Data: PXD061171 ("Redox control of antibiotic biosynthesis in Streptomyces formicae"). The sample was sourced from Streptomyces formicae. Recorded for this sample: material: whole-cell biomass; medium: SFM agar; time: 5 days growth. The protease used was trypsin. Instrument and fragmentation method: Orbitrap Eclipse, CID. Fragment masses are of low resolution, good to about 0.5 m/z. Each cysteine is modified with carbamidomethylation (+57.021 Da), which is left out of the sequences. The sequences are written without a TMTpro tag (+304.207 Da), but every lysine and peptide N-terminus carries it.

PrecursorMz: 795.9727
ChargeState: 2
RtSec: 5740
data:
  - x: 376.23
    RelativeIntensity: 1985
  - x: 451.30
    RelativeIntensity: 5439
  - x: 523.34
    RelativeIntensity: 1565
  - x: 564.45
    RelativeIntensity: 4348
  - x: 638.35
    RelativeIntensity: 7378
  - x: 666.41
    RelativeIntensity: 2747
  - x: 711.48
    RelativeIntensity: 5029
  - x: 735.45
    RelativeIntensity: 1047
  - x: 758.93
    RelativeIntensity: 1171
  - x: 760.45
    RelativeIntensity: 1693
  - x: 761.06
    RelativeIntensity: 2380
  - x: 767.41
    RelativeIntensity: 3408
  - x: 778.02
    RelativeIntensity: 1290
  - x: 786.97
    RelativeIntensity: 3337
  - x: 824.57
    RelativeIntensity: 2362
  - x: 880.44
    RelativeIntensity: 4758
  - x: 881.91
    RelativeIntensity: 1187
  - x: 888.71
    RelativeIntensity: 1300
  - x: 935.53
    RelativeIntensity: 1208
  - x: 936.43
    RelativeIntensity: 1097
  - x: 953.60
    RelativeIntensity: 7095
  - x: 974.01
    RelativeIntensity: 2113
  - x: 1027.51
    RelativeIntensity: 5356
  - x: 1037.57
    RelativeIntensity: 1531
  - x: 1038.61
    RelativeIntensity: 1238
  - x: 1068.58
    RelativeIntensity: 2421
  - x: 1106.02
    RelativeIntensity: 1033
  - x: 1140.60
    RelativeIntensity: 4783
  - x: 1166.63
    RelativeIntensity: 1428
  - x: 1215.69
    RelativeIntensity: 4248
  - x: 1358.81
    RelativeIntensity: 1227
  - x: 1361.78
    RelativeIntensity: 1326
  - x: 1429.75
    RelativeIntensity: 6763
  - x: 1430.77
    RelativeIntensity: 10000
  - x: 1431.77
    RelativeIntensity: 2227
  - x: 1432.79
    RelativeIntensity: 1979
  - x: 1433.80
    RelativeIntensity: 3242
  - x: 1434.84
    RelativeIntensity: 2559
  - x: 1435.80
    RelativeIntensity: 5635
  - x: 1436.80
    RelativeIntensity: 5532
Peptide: AFDELFLK
How sure: 99%
Next best: -
Matched intensity: 51%
Bond coverage: 7 of 7
Source protein: Putative lipoprotein (KY5_0951, A0A291Q2M2)
Location: 165-172
Taxon: Streptomyces formicae
Residues whose order the peaks leave open: none
Annotation:
638.35  b3
953.60  y5
451.30  y1
1027.51  b6
711.48  y3
1140.60  b7
880.44  b5
564.45  y2
1215.69  y7
767.41  b4
786.97  parent-H2O^2
1068.58  y6
824.57  y4
376.23  b1
523.34  b2
935.53  y5-H2O